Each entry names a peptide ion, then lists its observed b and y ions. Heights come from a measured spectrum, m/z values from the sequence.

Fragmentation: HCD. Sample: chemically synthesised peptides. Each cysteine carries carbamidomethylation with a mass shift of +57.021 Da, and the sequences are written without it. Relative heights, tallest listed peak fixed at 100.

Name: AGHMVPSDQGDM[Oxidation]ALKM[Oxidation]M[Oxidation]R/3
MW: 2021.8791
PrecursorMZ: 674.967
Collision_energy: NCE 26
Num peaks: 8
266.125 32 b3
397.165 23 b4
464.724 5 y7 2+
496.234 45 b5
614.778 9 y10 2+
764.334 100 y13 2+
813.868 27 y14 2+
879.388 32 y15 2+

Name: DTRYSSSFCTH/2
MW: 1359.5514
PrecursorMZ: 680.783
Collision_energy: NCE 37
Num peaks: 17
156.077 100 y1
217.082 3 b2
257.124 23 y2
373.183 5 b3
417.155 7 y3
536.246 2 b4
564.224 2 y4
623.278 14 b5
651.255 1 y5
710.310 3 b6
738.288 1 y6
797.342 14 b7
825.320 2 y7
944.411 12 b8
988.383 2 y8
1104.442 5 b9
1205.489 3 b10

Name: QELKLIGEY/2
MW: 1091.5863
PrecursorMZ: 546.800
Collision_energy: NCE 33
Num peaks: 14
182.081 100 y1
258.108 10 b2
311.124 4 y2
368.145 8 y3
371.193 6 b3
456.263 7 b8 2+
499.287 2 b4
612.372 5 b5
722.408 10 y6
725.456 4 b6
782.477 2 b7
835.492 12 y7
911.520 4 b8
964.535 2 y8

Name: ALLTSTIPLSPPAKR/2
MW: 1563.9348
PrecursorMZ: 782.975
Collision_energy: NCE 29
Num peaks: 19
175.119 2 y1
185.128 6 b2
298.213 5 b3
399.260 8 b4
433.266 3 y8 2+
486.292 1 b5
568.357 12 y5
587.340 4 b6
634.372 3 y12 2+
655.389 5 y6
690.914 3 y13 2+
700.424 2 b7
768.473 2 y7
865.525 100 y8
978.609 8 y9
1079.657 7 y10
1166.689 8 y11
1267.737 6 y12
1380.821 1 y13